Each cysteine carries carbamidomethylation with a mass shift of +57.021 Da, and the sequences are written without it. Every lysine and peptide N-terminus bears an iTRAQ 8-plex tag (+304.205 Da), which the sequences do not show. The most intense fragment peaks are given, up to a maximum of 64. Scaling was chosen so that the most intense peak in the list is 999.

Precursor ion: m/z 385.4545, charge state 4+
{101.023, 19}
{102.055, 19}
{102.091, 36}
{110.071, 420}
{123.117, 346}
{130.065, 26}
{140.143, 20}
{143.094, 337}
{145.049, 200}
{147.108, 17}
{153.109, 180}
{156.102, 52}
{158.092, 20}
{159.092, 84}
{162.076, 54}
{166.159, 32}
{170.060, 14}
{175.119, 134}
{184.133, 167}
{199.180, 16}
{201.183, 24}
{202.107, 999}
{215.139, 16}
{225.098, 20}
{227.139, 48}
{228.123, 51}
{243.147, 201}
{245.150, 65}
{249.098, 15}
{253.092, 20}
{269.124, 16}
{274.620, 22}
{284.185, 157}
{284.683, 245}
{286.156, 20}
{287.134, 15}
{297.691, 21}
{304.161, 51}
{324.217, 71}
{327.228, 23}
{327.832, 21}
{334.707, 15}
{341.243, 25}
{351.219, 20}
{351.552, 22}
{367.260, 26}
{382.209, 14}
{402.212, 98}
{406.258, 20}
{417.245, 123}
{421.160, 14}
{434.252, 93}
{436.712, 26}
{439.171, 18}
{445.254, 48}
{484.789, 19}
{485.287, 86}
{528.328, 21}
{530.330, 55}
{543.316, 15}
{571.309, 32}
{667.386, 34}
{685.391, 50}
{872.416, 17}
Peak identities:
102.055,immonium E
110.071,immonium H
158.092,y1-NH3
159.092,immonium W
175.119,y1
286.156,b2^2
287.134,y2-NH3
304.161,y2
406.258,a1
417.245,y3
434.252,b1
436.712,b4^2
439.171,internal-HWD
530.330,y4
543.316,a2
571.309,b2
667.386,y5
872.416,b4
Top hit: EHWDHLLER - high, 98%
Mods: only the fixed ones
Elemental formula: C62[13C]7H103N20[15N]O19
Mass error: -3.6 ppm
Intensity explained: 23%
Backbone bonds with an ion: 7 of 8
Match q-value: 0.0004
Taxon: Homo sapiens
Measured neutral mass: 1537.789 Da
Residues the ladder does not order: W3-D4

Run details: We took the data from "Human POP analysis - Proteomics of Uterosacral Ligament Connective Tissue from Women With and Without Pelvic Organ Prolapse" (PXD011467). The sample is from Homo sapiens. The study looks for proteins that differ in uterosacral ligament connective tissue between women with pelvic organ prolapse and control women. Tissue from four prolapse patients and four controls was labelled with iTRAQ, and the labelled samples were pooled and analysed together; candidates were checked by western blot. The sample: material: uterosacral ligament connective tissue. The protein sample was treated with trypsin for digestion. For these measurements the instrument was Q Exactive.